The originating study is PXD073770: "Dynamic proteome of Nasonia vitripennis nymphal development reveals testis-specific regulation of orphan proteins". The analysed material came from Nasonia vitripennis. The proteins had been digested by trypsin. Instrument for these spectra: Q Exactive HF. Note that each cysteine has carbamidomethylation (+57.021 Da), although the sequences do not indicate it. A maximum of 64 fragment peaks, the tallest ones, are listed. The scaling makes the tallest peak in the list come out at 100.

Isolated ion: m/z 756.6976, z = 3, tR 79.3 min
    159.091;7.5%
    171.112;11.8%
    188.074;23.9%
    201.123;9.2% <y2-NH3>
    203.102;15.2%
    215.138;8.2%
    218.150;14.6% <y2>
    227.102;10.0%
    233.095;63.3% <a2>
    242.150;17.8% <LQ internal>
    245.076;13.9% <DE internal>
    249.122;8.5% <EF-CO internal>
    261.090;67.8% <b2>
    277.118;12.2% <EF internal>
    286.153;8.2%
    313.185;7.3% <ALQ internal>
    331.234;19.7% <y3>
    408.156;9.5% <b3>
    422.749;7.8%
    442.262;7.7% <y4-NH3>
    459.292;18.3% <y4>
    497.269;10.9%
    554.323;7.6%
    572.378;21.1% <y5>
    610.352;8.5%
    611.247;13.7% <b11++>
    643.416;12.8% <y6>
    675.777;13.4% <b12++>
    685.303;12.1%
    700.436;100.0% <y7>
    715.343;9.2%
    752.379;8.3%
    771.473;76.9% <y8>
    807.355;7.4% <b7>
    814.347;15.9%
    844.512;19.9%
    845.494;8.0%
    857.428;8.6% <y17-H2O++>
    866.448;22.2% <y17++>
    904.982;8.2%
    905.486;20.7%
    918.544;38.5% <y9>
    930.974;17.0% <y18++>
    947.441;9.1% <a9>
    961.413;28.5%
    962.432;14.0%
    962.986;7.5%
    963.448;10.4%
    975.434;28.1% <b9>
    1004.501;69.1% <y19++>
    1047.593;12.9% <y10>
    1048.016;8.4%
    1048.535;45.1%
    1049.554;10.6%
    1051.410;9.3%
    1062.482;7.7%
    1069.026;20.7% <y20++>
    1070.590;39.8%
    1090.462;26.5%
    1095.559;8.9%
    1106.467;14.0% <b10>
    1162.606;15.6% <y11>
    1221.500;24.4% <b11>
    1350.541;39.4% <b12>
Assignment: MEFEGRGPAMDEFAGALQLAK, 99%
PTMs: none | Molecular formula: C99H154N26O31S2 | Explained intensity: 66% | Precursor neutral mass: 2267.071 Da